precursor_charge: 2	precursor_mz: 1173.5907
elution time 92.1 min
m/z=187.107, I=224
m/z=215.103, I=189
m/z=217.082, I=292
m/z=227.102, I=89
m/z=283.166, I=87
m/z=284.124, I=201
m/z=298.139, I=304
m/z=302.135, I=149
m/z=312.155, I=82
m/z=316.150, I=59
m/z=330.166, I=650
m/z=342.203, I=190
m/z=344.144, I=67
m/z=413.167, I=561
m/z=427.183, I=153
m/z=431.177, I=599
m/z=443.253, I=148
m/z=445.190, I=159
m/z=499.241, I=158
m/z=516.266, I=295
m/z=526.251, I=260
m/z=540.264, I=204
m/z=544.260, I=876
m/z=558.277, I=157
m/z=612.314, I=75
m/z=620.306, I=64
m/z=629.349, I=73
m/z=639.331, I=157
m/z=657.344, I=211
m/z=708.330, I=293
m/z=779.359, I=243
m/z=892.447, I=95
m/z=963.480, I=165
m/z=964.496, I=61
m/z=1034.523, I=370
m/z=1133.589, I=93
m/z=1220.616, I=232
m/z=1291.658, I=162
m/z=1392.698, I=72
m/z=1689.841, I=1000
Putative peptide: DVSELLPEATASVAALASMDEVK - 99%
Calculated mass: 2345.1672 Da; Precursor error: -0.2 ppm; Intensity explained: 87%; Bond coverage: 14 of 22; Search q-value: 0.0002; Precursor neutral mass: 2345.167 Da; Order not fixed by the main ion series: D1-V2, P7-A9, S18-K23
What each peak is: a2 = 187.107 | b2 = 215.103 | int SE = 217.082 | int PE = 227.102 | b3-H2O = 284.124 | int PEA = 298.139 | b3 = 302.135 | int SEL-H2O = 312.155 | int VSE = 316.150 | int SEL = 330.166 | int DEV = 344.144 | b4-H2O = 413.167 | b4 = 431.177 | int SELL = 443.253 | a5 = 516.266 | b5-H2O = 526.251 | b5 = 544.260 | a6 = 629.349 | b6-H2O = 639.331 | b6 = 657.344 | y6 = 708.330 | y7 = 779.359 | y8 = 892.447 | y9 = 963.480 | y9 13C = 964.496 | y10 = 1034.523 | y11 = 1133.589 | y12 = 1220.616 | y13 = 1291.658 | y14 = 1392.698 | y17 = 1689.841

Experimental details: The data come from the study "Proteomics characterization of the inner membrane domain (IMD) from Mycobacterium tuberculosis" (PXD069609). Sample origin: Mycobacterium tuberculosis TBR27. The sample: material: inner membrane domain fraction; medium: Middlebrook 7H9 with OADC. Proteolytic enzyme: trypsin. Which instrument? Q Exactive.